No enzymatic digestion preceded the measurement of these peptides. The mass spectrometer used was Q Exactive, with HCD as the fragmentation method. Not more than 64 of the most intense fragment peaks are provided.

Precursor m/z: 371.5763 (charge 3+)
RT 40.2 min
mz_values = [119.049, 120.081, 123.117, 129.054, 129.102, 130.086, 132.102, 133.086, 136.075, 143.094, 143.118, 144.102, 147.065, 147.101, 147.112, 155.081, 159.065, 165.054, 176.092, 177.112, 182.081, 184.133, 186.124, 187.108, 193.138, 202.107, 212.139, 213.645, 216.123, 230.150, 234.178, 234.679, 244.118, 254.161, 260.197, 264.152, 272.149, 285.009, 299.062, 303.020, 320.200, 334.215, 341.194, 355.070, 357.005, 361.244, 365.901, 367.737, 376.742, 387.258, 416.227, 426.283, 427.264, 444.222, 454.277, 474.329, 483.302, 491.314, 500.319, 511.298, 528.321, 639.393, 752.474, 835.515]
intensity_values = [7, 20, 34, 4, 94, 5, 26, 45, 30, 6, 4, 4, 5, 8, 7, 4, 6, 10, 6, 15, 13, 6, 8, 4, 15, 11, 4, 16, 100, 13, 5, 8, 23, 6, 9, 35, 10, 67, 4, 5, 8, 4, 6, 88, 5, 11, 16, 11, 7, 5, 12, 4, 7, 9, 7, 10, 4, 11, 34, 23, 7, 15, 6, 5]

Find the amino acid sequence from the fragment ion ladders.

The neutral mass of the precursor (m/z 371.5763, 3+) is 1111.707 Da.

y fragments, read from the C-terminus, starting with one water and one proton (19.018):
y1 132.102: +113.084 = L/I
y2 260.197: +128.095 = K
y3 361.244: +101.047 = T
y4 474.329: +113.085 = L/I
Difference between MH+ and the last y ion: 638.39 = residues left unassigned

b series, N-terminal end first, starting from the mass of a proton (1.007):
b2 254.161: +253.154 = a mass that would fit P + R
b3 341.194: +87.033 = S
b4 454.277: +113.083 = L/I
b5 511.298: +57.021 = G
b6 639.393: +128.095 = K
b7 752.474: +113.081 = L/I
Delta mass, final b ion to full peptide (MH+ minus water): 342.23 = residues left unassigned

The steps fix [gap 253.154]SLGKLTKL, where a mass stands for residues that they leave open. L = Leu or Ile.

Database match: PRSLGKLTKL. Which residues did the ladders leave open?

253.154 = PR (calculated 253.154)
Its calculated mass is 1111.708 Da, and the precursor gives 1111.707.

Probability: 99%
Peak assignments:
132.102: y1
254.161: b2
260.197: y2
320.200: b6 2+
341.194: b3
361.244: y3
365.901: p-NH3 3+
367.737: b7-H2O 2+
376.742: b7 2+
426.283: a4
427.264: b8 2+
454.277: b4
474.329: y4
483.302: a5
491.314: b9 2+
511.298: b5
639.393: b6
752.474: b7
835.515: b8-H2O